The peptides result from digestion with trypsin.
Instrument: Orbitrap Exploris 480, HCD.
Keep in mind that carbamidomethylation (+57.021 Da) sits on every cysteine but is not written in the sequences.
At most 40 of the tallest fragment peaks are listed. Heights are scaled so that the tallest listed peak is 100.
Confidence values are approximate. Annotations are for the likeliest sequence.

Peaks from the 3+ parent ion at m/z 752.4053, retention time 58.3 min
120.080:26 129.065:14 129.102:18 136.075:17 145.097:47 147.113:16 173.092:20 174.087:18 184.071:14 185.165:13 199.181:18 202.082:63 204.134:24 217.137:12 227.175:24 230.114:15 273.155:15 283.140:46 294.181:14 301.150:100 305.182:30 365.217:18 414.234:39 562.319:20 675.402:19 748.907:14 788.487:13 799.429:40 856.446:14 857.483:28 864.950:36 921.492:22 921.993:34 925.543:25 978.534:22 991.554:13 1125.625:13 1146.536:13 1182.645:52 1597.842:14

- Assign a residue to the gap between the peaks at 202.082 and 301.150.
  Gap 99.068: valine (V), residue mass 99.068.

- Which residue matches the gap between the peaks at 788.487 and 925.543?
  Between the peaks lies a gap of 137.056, matching histidine (H), for which the residue mass is 137.059.

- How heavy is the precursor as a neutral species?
  Multiplying (m/z − 1.00728) by 3 gives a neutral mass of 2254.194 Da.

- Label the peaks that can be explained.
  m/z 147.11: y1
m/z 204.13: y2
m/z 305.18: y3
m/z 562.32: y6
m/z 675.40: y7
m/z 788.49: y8
m/z 925.54: y9
m/z 1125.63: y11
m/z 1182.65: y12
m/z 748.91: y15++
m/z 1597.84: y16
m/z 799.43: y16++
m/z 864.95: y17++
m/z 921.49: y18++
m/z 202.08: b2
m/z 301.15: b3
m/z 414.23: b4
m/z 129.10: y1-H2O
m/z 184.07: b2-H2O
m/z 283.14: b3-H2O
m/z 174.09: a2
m/z 273.16: a3
m/z 129.07: internal GA
m/z 199.18: internal II-CO
m/z 227.18: internal II
m/z 921.99: y18++ 13C

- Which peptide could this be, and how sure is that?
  {"NSVIIMTSNLGAEHLLSGLTGK": "very strong, 99%"}